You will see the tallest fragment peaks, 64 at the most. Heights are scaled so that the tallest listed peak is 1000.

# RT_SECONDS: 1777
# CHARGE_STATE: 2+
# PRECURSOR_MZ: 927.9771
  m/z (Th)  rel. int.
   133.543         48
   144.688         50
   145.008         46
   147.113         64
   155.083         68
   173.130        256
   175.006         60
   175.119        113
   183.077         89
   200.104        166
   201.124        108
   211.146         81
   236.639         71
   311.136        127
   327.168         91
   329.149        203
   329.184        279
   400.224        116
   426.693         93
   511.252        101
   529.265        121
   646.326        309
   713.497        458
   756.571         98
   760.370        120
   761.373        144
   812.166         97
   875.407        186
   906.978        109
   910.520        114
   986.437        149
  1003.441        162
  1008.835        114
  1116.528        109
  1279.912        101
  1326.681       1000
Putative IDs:
- TVQAEPLIQDNPEC[Carbamidomethyl]LK | 99%
Mods: carbamidomethylation on C14
Error: +11.0 ppm
Intensity explained: 62%
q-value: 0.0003
Neutral mass: 1853.940 Da
Fragment matches: y1 (147.113), a2 (173.130), int QA (200.104), b2 (201.124), int PL (211.146), int QAE-18 (311.136), int QAE (329.149), b3 (329.184), b4 (400.224), b5-18 (511.252), b5 (529.265), y5 (646.326), y6 (760.370), y7 (875.407), y8-17 (986.437), y9 (1116.528), y11 (1326.681)

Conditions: The protein sample was treated with trypsin for digestion. Instrument | Q Exactive.